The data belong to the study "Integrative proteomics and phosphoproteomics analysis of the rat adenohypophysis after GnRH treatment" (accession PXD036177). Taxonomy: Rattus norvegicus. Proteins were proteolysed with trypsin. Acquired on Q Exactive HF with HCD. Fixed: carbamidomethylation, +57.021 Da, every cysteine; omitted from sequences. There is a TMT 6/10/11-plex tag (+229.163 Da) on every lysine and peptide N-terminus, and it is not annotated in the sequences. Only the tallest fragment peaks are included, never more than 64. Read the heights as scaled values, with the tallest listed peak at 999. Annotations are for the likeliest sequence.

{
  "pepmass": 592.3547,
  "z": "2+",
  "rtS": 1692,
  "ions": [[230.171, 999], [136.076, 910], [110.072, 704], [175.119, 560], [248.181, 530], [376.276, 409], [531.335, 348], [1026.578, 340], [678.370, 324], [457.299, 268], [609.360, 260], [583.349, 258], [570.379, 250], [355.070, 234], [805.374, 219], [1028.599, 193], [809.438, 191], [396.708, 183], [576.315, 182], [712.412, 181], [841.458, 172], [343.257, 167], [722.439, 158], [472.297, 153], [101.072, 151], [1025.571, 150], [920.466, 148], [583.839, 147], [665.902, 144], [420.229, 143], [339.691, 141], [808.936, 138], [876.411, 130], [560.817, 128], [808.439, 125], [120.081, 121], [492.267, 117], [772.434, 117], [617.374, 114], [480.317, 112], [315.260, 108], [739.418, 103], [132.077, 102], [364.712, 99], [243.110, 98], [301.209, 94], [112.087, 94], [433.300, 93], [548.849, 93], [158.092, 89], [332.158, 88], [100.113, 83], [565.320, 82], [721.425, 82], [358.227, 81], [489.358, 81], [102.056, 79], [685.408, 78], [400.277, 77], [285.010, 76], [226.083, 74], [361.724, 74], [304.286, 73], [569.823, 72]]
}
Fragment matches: tag ion 230.17, immonium H 110.07, y1 175.12, b3 609.36, precursor-18^2 583.35, y6 712.41, y7 841.46, b1 343.26, b4 722.44, b2 472.30, precursor-17^2 583.84, a1 315.26, immonium R-17 112.09, y1-17 158.09, y3-17 332.16, immonium E 102.06, b4^2 361.72
Shortlist:
#1 IEHLISSR - 0.99
Molecular formula: C49[13C]4H91N14[15N]O15 | Monoisotopic mass: 1182.6924 Da | Intensity explained: 35% | Neutral mass: 1182.695 Da